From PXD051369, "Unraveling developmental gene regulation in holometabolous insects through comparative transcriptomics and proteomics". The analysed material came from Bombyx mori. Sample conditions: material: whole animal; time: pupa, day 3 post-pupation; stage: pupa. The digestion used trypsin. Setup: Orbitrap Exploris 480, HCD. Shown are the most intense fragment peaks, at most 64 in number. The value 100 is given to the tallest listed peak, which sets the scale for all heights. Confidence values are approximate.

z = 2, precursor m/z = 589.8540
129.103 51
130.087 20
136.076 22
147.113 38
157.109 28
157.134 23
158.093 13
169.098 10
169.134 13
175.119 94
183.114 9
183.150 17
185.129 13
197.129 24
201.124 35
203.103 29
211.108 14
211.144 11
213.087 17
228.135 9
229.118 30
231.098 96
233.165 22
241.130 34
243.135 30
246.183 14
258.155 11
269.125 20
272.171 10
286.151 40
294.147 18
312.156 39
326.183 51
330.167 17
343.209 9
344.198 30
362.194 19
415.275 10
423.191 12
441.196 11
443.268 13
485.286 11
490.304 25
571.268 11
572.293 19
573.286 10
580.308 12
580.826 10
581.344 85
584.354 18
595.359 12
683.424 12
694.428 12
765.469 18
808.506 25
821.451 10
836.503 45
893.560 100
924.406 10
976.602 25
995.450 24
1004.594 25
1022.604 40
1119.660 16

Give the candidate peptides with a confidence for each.
REPLVVAAPAR (confidence 99%)

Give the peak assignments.
893.560 y9 | 175.119 y1 | 581.344 prec-NH3^2 | 326.183 y3-NH3 | 836.503 b8 | 1022.604 y10 | 286.151 b2 | 157.109 y1-H2O | 1004.594 b10 | 808.506 a8 | 976.602 a10 | 269.125 b2-NH3 | 584.354 y6 | 765.469 b7 | 158.093 y1-NH3 | 694.428 b6 | 683.424 y7 | 595.359 b5 | 258.155 a2 | 485.286 y5 | 343.209 y3